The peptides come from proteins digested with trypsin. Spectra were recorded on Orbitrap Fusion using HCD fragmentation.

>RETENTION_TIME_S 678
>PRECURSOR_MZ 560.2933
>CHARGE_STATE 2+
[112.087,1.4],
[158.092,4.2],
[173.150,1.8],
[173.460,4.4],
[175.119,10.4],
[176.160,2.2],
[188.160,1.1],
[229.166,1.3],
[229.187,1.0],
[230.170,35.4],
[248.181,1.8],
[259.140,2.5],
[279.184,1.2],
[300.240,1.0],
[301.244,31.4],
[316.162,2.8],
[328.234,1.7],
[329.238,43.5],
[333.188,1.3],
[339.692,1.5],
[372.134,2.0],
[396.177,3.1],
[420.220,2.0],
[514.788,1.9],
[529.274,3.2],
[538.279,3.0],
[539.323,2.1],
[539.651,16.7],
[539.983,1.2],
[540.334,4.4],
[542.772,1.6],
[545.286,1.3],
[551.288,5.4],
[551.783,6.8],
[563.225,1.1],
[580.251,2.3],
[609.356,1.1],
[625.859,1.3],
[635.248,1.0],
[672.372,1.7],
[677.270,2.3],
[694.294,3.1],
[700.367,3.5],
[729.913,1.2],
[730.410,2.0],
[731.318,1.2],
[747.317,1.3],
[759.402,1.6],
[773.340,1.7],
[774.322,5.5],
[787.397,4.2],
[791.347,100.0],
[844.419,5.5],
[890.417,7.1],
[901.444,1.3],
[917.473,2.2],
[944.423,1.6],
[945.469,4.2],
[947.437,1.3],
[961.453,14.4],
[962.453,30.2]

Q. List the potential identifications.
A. [+229.1629]-VPNC[+57.0215]SGTR
ID confidence: high, 99%

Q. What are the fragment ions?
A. 175.119 = y1 +R, 333.188 = y3 +GT, 420.220 = y4 +S, 580.251 = y5 +C[+57.0215], 694.294 = y6 +N, 791.347 = y7 +P, 396.177 = y7++, 329.238 = b1 +[+229.1629]-V, 540.334 = b3 +PN, 700.367 = b4 +C[+57.0215], 787.397 = b5 +S, 844.419 = b6 +G, 945.469 = b7 +T, 158.092 = y1-NH3, 259.140 = y2-NH3, 316.162 = y3-NH3, 563.225 = y5-NH3, 677.270 = y6-NH3, 773.340 = y7-H2O, 774.322 = y7-NH3, 301.244 = a1, 672.372 = a4, 759.402 = a5, 917.473 = a7, 551.288 = p-H2O++, 551.783 = p-NH3++, 372.134 = internal PNC[+57.0215], 112.087 = R-NH3 immonium, 230.170 = intact tag

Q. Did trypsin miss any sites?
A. No, none.

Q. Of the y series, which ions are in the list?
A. y1, y3, y4, y5, y6 and y7.

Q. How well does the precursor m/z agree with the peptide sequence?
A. Calculated m/z: 560.2925; error: +1.4 ppm.